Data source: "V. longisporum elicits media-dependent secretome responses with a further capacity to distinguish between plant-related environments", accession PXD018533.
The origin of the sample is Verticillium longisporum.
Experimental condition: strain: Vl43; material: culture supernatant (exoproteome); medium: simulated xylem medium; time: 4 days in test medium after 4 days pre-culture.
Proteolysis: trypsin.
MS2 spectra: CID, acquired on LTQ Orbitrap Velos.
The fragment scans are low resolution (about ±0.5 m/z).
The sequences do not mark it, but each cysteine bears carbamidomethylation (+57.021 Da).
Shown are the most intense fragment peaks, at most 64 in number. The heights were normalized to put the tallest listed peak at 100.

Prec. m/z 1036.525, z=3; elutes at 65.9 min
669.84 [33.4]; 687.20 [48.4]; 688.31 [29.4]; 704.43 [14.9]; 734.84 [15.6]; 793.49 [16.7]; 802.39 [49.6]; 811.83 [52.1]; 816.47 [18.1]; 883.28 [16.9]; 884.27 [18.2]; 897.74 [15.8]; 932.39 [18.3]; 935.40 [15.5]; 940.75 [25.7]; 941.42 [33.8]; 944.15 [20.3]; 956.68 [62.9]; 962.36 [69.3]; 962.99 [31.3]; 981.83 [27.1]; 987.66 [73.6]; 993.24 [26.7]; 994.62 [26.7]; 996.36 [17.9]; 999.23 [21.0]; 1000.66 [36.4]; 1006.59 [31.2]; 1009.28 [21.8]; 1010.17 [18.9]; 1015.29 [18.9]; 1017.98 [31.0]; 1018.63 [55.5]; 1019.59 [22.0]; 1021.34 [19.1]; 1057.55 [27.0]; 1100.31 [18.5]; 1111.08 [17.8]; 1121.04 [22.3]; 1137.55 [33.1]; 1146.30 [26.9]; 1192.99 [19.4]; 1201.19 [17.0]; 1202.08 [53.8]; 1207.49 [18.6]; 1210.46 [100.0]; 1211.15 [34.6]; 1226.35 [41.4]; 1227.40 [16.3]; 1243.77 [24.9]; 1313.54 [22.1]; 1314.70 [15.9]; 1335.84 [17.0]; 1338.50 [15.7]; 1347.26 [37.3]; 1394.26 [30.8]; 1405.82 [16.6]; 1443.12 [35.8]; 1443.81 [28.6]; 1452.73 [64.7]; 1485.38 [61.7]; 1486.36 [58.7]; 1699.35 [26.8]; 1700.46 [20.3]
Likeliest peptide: ADQVGSEPPIQ[+0.9840]WVTLN[+0.9840]GSPVTLNLGQTVGGA
Match confidence: unlikely
Other candidates: ADQVGSEPPIQWVTLN[+0.9840]GSPVTLN[+0.9840]LGQTVGGA, unlikely; ADQ[+0.9840]VGSEPPIQWVTLN[+0.9840]GSPVTLNLGQTVGGA, unlikely
These differ only in where the modification sits.
Observed mass: 3106.553 Da
Fragment matches (best match):
669.84 [33.4] = unassigned; 687.20 [48.4] = b7; 688.31 [29.4] = unassigned; 704.43 [14.9] = unassigned; 734.84 [15.6] = unassigned; 793.49 [16.7] = unassigned; 802.39 [49.6] = unassigned; 811.83 [52.1] = b15++; 816.47 [18.1] = unassigned; 883.28 [16.9] = unassigned; 884.27 [18.2] = unassigned; 897.74 [15.8] = b17++; 932.39 [18.3] = b18-H2O++; 935.40 [15.5] = unassigned; 940.75 [25.7] = unassigned; 941.42 [33.8] = b18++; 944.15 [20.3] = unassigned; 956.68 [62.9] = unassigned; 962.36 [69.3] = unassigned; 962.99 [31.3] = unassigned; 981.83 [27.1] = unassigned; 987.66 [73.6] = unassigned; 993.24 [26.7] = unassigned; 994.62 [26.7] = unassigned; 996.36 [17.9] = unassigned; 999.23 [21.0] = unassigned; 1000.66 [36.4] = unassigned; 1006.59 [31.2] = unassigned; 1009.28 [21.8] = unassigned; 1010.17 [18.9] = unassigned; 1015.29 [18.9] = unassigned; 1017.98 [31.0] = unassigned; 1018.63 [55.5] = unassigned; 1019.59 [22.0] = unassigned; 1021.34 [19.1] = unassigned; 1057.55 [27.0] = unassigned; 1100.31 [18.5] = unassigned; 1111.08 [17.8] = unassigned; 1121.04 [22.3] = unassigned; 1137.55 [33.1] = b22-H2O++; 1146.30 [26.9] = b22++; 1192.99 [19.4] = unassigned; 1201.19 [17.0] = unassigned; 1202.08 [53.8] = unassigned; 1207.49 [18.6] = unassigned; 1210.46 [100.0] = unassigned; 1211.15 [34.6] = unassigned; 1226.35 [41.4] = y13; 1227.40 [16.3] = y13 13C; 1243.77 [24.9] = unassigned; 1313.54 [22.1] = y14; 1314.70 [15.9] = y14 13C; 1335.84 [17.0] = unassigned; 1338.50 [15.7] = unassigned; 1347.26 [37.3] = unassigned; 1394.26 [30.8] = unassigned; 1405.82 [16.6] = unassigned; 1443.12 [35.8] = unassigned; 1443.81 [28.6] = unassigned; 1452.73 [64.7] = b28++; 1485.38 [61.7] = y16; 1486.36 [58.7] = y16 13C; 1699.35 [26.8] = unassigned; 1700.46 [20.3] = unassigned